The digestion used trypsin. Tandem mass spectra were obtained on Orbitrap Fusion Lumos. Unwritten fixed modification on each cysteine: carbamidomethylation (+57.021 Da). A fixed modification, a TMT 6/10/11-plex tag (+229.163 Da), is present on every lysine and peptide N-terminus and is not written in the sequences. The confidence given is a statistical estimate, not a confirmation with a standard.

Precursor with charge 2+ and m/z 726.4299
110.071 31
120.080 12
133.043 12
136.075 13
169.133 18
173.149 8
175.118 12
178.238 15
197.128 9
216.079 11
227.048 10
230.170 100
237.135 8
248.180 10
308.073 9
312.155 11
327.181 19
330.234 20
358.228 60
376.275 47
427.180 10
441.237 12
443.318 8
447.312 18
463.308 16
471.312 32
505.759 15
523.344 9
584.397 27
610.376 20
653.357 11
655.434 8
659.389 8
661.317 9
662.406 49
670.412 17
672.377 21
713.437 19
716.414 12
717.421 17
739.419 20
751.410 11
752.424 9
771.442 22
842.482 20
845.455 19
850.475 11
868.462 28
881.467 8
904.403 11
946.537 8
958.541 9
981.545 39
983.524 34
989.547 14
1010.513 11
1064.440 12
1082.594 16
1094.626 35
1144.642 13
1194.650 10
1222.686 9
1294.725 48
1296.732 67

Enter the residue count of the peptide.
Residues: 8.

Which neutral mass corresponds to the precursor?
It comes to 1450.845 Da, via (m/z − 1.00728) × 2.

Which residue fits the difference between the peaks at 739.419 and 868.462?
The gap comes to 129.043. The residue that fits is glutamate (E), residue mass 129.043.

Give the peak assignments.
376.275 = y1, 463.308 = y2, 610.376 = y3, 739.419 = y4, 868.462 = y5, 981.545 = y6, 1094.626 = y7, 358.228 = b1, 471.312 = b2, 584.397 = b3, 713.437 = b4, 842.482 = b5, 989.547 = b6, 330.234 = a1, 443.318 = a2, 717.421 = prec-H2O 2+, 120.080 = imm. F, 230.170 = whole tag

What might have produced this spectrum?
QILEEFSK (very strong)

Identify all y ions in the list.
y1, y2, y3, y4, y5, y6 and y7.

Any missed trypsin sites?
No.

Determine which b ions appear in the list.
b1, b2, b3, b4, b5 and b6.

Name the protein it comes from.
Synaptotagmin binding cytoplasmic RNA interacting protein (SYNCRIP, A0ABI7Y5X3), residues 270 to 277.